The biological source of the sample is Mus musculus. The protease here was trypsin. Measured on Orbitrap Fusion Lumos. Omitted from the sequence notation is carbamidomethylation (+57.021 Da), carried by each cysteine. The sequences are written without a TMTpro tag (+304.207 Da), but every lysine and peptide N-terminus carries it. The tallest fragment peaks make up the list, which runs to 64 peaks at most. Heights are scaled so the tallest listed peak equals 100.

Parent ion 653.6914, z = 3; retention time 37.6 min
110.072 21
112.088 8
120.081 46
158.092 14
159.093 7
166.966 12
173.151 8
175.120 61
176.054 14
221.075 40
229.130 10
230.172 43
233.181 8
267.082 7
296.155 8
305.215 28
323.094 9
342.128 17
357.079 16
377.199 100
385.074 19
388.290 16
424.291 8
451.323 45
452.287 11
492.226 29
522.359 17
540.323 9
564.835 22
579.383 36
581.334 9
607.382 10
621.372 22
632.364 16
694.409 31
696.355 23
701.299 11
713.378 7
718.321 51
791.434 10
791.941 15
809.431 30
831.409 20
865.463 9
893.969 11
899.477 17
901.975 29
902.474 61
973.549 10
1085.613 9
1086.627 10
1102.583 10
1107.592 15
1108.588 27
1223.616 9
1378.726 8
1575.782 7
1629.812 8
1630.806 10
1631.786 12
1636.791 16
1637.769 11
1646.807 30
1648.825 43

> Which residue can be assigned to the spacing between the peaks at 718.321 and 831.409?
The gap comes to 113.088. The residue that fits is leucine or isoleucine (L/I), residue mass 113.084.

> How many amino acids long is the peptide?
It contains 11 residues.

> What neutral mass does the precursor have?
1958.052 Da, found by subtracting 1.00728 from the m/z and multiplying the difference by 3.

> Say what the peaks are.
175.120 (y1 +R), 377.199 (y3 +MA), 492.226 (y4 +D), 718.321 (y6 +PE), 831.409 (y7 +L), 632.364 (y8^2+ +K), 1378.726 (y9 +D), 452.287 (b1 +F), 581.334 (b2 +E), 696.355 (b3 +D), 564.835 (b4^2+ +K), 621.372 (b5^2+ +L), 791.941 (b8^2+ +PED), 158.092 (y1-NH3), 229.130 (y2-NH3), 701.299 (y6-NH3), 424.291 (a1), 112.088 (R-NH3 immonium), 120.081 (F immonium), 305.215 (tag ion)

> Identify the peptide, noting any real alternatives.
FEDKLPEDMAR
P(correct): 0.99

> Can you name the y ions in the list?
y1, y3, y4, y6, y7, y8 and y9.

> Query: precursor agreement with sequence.
Calc. m/z 653.6882, error +4.9 ppm.

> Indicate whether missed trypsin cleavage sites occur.
1, on the C-terminal side of K4.

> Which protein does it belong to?
Serine/threonine-protein kinase MRCK beta (Cdc42bpb, Q7TT50), residues 168 to 178.